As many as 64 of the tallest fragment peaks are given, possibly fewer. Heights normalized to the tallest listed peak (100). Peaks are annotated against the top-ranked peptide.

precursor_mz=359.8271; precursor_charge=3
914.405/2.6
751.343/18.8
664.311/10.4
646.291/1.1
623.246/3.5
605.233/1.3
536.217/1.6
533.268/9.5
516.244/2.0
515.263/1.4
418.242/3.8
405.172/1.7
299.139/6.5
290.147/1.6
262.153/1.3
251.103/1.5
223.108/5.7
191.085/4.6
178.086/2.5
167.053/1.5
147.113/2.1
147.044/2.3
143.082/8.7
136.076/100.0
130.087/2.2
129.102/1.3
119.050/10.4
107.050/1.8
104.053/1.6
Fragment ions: 136.076 -> immonium Y, 751.343 -> y6, 664.311 -> y5, 533.268 -> y4, 299.139 -> a2, 223.108 -> internal-YS-CO, 418.242 -> y3, 914.405 -> y7, 130.087 -> y1-NH3, 147.113 -> y1, 516.244 -> y4-NH3, 104.053 -> immonium M, 251.103 -> internal-YS, 515.263 -> y4-H2O, 129.102 -> y1-H2O
Proposed peptide: YYSMDRDK - confident, 99%
Formula: C46H68N12O16S
Bonds covered: 6 of 7
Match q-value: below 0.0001
Source protein: 2,3-bisphosphoglycerate-independent phosphoglycerate mutase (gpmI, P39773)
Protein positions: 186-193
Residues whose order the peaks leave open: R6-D7

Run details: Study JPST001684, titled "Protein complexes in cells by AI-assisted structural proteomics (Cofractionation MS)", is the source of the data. Sample source (organism): Bacillus subtilis subsp. subtilis str. 168. Digested with trypsin. Measurements were performed with Q Exactive as the instrument.